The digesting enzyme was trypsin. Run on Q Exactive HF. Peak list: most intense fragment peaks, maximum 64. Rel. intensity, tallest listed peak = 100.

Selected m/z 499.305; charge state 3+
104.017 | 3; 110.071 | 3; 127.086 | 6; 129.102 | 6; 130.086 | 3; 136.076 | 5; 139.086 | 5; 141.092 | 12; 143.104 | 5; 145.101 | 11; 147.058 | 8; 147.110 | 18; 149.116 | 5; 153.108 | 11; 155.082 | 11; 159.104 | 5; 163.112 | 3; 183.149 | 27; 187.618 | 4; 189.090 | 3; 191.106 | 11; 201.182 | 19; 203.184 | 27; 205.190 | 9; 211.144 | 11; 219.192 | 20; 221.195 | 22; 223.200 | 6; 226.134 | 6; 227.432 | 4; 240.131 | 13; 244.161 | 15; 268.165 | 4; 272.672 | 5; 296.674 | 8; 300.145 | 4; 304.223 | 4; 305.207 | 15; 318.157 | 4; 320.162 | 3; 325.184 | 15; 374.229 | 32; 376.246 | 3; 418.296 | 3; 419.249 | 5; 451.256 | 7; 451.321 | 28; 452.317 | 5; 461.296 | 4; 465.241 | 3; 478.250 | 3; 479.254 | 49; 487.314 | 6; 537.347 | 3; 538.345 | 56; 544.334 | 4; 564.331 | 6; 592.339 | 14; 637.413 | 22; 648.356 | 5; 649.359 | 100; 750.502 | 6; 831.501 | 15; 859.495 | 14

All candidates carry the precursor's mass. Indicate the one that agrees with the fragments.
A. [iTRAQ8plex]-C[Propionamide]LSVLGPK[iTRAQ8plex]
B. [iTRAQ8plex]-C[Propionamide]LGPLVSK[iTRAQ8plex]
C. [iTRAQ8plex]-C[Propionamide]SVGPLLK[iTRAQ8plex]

[iTRAQ8plex]-C[Propionamide]LGPLVSK[iTRAQ8plex], labeled B. The counts of b and y ions that match are 3 for A, 8 for B and 2 for C.

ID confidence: fairly high
Fragment matches:
- 268.165: LGP internal
- 451.256: a(1)
- 451.321: y(1)
- 479.254: b(1)
- 538.345: y(2)
- 592.339: b(2)
- 637.413: y(3)
- 649.359: b(3)
- 750.502: y(4)
- 831.501: a(5)
- 859.495: b(5)